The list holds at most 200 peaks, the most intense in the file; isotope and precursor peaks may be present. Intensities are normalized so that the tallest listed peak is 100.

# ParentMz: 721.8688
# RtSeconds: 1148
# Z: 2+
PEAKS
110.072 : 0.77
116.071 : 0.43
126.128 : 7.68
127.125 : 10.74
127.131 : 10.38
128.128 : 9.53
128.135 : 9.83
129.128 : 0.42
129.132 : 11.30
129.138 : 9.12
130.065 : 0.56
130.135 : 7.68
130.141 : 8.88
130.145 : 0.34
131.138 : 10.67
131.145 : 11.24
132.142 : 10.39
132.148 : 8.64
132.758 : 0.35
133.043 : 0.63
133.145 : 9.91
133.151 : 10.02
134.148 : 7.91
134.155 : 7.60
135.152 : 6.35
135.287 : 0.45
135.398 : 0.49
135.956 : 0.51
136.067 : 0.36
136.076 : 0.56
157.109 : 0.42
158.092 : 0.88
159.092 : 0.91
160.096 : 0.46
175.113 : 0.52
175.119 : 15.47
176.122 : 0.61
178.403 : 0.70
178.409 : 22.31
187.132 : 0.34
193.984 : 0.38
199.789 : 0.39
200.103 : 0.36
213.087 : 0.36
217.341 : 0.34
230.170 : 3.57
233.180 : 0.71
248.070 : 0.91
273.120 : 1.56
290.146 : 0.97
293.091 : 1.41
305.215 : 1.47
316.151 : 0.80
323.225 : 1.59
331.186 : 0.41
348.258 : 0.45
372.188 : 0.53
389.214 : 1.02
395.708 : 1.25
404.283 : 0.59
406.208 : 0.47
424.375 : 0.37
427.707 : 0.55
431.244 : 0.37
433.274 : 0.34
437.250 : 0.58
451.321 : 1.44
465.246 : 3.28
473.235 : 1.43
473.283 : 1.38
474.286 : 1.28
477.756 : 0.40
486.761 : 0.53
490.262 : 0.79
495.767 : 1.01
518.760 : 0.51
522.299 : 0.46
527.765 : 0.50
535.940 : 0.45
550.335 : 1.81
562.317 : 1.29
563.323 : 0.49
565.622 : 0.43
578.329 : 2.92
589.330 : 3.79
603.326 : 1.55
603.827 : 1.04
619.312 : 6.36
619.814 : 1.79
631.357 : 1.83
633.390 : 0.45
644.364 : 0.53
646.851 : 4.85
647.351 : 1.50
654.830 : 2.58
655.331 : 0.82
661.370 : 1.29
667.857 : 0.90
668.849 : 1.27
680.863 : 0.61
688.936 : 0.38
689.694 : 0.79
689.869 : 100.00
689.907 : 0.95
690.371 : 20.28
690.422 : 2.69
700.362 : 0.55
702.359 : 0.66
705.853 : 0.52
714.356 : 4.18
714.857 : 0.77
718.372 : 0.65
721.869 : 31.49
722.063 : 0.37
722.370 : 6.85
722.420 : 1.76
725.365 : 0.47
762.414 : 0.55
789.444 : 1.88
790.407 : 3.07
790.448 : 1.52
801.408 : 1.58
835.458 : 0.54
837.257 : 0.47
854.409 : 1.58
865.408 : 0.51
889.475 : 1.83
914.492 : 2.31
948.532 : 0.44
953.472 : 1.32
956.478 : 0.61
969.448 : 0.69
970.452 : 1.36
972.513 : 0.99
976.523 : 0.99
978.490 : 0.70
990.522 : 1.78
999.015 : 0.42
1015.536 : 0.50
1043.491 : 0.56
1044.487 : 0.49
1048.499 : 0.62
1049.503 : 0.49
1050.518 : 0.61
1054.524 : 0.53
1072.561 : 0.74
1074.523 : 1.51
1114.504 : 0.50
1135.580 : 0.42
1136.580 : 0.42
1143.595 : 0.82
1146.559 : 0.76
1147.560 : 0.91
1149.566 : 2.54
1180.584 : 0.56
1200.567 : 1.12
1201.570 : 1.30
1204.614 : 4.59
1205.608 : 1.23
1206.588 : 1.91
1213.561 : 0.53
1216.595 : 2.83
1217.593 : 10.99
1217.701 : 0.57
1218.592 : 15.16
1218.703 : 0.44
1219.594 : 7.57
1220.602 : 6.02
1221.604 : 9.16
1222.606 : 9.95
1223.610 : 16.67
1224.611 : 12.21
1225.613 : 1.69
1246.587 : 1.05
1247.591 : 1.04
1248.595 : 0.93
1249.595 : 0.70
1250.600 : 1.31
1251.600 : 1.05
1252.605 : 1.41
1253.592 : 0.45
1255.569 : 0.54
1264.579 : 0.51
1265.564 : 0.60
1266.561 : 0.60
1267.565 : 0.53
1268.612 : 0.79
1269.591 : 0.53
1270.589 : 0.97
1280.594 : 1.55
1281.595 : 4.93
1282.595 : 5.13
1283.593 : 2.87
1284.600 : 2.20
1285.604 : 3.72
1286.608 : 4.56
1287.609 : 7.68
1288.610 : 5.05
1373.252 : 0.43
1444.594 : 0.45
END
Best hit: [TMTpro]-C[Carbamidomethyl]LM[Oxidation]EVTVDR [strong, 90%]
Elemental formula: C53[13C]7H104N14[15N]2O20S2
Interpreted peaks: reporter ion at 126.128; reporter ion at 127.125; reporter ion at 127.131; reporter ion at 128.128; reporter ion at 128.135; reporter ion at 129.128; reporter ion at 129.132; reporter ion at 129.138; reporter ion at 130.135; reporter ion at 130.141; reporter ion at 130.145; reporter ion at 131.138; reporter ion at 131.145; reporter ion at 132.142; reporter ion at 132.148; immonium C(cam) at 133.043; reporter ion at 133.145; reporter ion at 133.151; reporter ion at 134.148; reporter ion at 134.155; reporter ion at 135.152; y1-H2O at 157.109; y1-NH3 at 158.092; y1 at 175.119; y1 isotope at 176.122; y2-NH3 at 273.120; y2 at 290.146; whole tag at 305.215; y3-NH3 at 372.188; y3 at 389.214; a1 at 437.250; b1 at 465.246; y4-NH3 at 473.235; y4 at 490.262; a2 at 550.335; b2 at 578.329; y5 at 589.330; b3-CH4SO at 661.370; precursor-CH4SO 2+ at 689.869; precursor-CH4SO 2+ isotope at 690.371; y6-H2O at 700.362; y6 at 718.372; precursor 2+ at 721.869; precursor 2+ isotope at 722.370; b3 at 725.365; b4-CH4SO at 790.407; y7-CH4SO at 801.408; b4 at 854.409; y7 at 865.408; b5-CH4SO at 889.475; y8-CH4SO at 914.492; b5 at 953.472; y8 at 978.490; b6-CH4SO at 990.522; b6 at 1054.524; b7-H2O at 1135.580; b7-H2O isotope at 1136.580; b8-CH4SO at 1204.614; b8-CH4SO isotope at 1205.608; b8-H2O at 1250.600; b8-H2O isotope at 1251.600; b8-H2O 2nd isotope at 1252.605; b8 at 1268.612

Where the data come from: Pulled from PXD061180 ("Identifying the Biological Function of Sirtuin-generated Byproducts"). The sample material stems from Homo sapiens. The sample: strain: HCT116; material: cell lysate; extract: soluble fraction after 48-58 °C heat gradient; multiplexed treatments: water control, O-acetyl-ADP-ribose, ADP-ribose, nicotinamide, NAD, AMP (1 mM each). Digestion: trypsin. Fragment spectra were generated by HCD and measured on Orbitrap Fusion Lumos.